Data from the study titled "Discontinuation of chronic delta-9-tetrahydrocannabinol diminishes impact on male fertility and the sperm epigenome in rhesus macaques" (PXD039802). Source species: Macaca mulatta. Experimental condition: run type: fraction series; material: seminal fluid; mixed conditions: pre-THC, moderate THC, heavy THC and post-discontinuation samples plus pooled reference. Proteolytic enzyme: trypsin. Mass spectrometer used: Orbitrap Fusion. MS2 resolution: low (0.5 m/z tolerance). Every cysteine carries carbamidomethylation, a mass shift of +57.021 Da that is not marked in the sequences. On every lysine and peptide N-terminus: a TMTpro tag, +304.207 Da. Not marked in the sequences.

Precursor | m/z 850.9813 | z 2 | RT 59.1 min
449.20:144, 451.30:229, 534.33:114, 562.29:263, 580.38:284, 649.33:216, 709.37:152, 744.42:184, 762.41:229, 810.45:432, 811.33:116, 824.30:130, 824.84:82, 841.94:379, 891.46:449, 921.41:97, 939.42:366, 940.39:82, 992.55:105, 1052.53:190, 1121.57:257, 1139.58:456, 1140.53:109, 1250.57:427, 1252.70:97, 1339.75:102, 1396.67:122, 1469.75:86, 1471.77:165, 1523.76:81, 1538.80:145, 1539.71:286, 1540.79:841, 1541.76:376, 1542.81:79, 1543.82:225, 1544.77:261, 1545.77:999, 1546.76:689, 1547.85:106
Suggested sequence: GSISIQ(deam)TEEK
Reliability: 0.99
Other possibilities: -
Modifications: deamidation on Q6
Calculated mass: 1699.9489 Da
Share of listed intensity explained: 54%
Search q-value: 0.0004
Order taken from the database: none
Peak identities:
449.20:144 [b2], 451.30:229 [y1], 534.33:114 [a3], 562.29:263 [b3], 580.38:284 [y2], 649.33:216 [b4], 709.37:152 [y3], 744.42:184 [b5-H2O], 762.41:229 [b5], 810.45:432 [y4], 811.33:116 [y4+i], 824.30:130 [?], 824.84:82 [?], 841.94:379 [precursor-H2O^2], 891.46:449 [b6], 921.41:97 [y5-H2O], 939.42:366 [y5], 940.39:82 [y5+i], 992.55:105 [b7], 1052.53:190 [y6], 1121.57:257 [b8], 1139.58:456 [y7], 1140.53:109 [y7+i], 1250.57:427 [b9], 1252.70:97 [y8], 1339.75:102 [y9], 1396.67:122 [?], 1469.75:86 [?], 1471.77:165 [?], 1523.76:81 [?], 1538.80:145 [?], 1539.71:286 [?], 1540.79:841 [?], 1541.76:376 [?], 1542.81:79 [?], 1543.82:225 [?], 1544.77:261 [?], 1545.77:999 [?], 1546.76:689 [?], 1547.85:106 [?]